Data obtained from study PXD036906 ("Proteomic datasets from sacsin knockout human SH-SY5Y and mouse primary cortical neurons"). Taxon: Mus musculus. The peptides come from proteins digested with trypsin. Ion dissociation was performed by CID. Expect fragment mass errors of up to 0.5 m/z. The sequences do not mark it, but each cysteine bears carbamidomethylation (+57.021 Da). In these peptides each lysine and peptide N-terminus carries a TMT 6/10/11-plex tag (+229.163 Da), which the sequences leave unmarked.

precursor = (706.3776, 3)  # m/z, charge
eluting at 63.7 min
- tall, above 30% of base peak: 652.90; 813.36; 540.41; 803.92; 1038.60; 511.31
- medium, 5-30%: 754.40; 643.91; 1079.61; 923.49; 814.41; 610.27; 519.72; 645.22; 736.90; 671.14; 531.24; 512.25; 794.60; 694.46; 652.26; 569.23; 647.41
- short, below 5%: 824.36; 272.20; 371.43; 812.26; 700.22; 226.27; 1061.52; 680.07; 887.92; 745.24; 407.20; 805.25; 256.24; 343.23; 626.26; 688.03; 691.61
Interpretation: ASQEPAPQPGTDVVPAAPR (prob. 0.99)
PTMs: only the fixed ones | Formula: C89[13C]4H150N25[15N]O30 | Monoisotopic mass: 2116.1116 Da | Precursor mass error: -0.3 ppm | Backbone bonds with an ion: 8 of 18 | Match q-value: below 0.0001 | Protein: FLYWCH family member 2 (Flywch2, Q9CQE9) | Species: Mus musculus | Observed mass: 2116.111 Da | Residues the ladder does not order: A1-E4, P5-A6, P7-Q8, P9-T11, D12-V13, P15-A16, P18-R19
Assignments: 256.24 (y5^2), 272.20 (y2), 343.23 (y3), 511.31 (y5), 512.25 (y5 iso1), 519.72 (b8^2), 531.24 (y11-H2O^2), 540.41 (y11^2), 610.27 (y6), 643.91 (y13-H2O^2), 645.22 (b4), 647.41 (b11^2), 652.90 (y13^2), 736.90 (y15^2), 754.40 (b13^2), 803.92 (b14^2), 813.36 (b6), 814.41 (b6 iso1), 824.36 (y8), 887.92 (b16^2), 923.49 (b17^2), 1038.60 (b8), 1061.52 (y11-H2O), 1079.61 (y11)